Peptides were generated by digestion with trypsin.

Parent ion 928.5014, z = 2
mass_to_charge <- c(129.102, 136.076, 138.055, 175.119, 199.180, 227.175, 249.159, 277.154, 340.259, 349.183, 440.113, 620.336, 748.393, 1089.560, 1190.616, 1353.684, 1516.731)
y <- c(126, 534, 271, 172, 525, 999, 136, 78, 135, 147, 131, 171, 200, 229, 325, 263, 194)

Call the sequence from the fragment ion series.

Neutral precursor mass: 1854.988 Da, from m/z 928.5014 at charge 2+.

y fragments, read from the C-terminus, starting with one water and one proton (19.018):
y1 175.119: +156.101 = R
y3 349.183: +174.064 = maybe S + S
y(n) 620.336: +271.153 = residues not identified by this step
y(n) 748.393: +128.057 = Q
y(n) 1089.560: +341.167 = residues not identified by this step
y(n) 1190.616: +101.056 = T
y(n) 1353.684: +163.068 = Y
y(n) 1516.731: +163.047 = Y
Going from the last y ion to the whole peptide (MH+): 339.26 = residues not identified by this step

From a start of one proton (1.007), the b ions read from the N-terminal end:
b2 227.175: +226.168 = maybe L/I + L/I
b3 340.259: +113.084 = L/I

Together the steps give [gap 226.168]LYYT[gap 341.167]Q[gap 271.153][gap 174.064]R, with each open stretch written as its mass. L stands for leucine or isoleucine, which have the same mass.

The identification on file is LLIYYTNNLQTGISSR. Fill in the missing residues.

226.168 Da is LL, whose residues add up to 226.168.
341.167 Da is NNL, whose residues add up to 341.170.
271.153 Da is TGI, whose residues add up to 271.153.
174.064 Da is SS, whose residues add up to 174.064.
The whole peptide comes to 1854.984 Da, against 1854.988 measured.

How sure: 0.99
Labelled peaks:
* 175.119 = y1
* 349.183 = y3
* 620.336 = y6
* 748.393 = y7
* 1089.560 = y10
* 1190.616 = y11
* 1353.684 = y12
* 1516.731 = y13
* 227.175 = b2
* 340.259 = b3
* 199.180 = a2
* 249.159 = int(IY-CO)
* 277.154 = int(IY)
* 136.076 = imm(Y)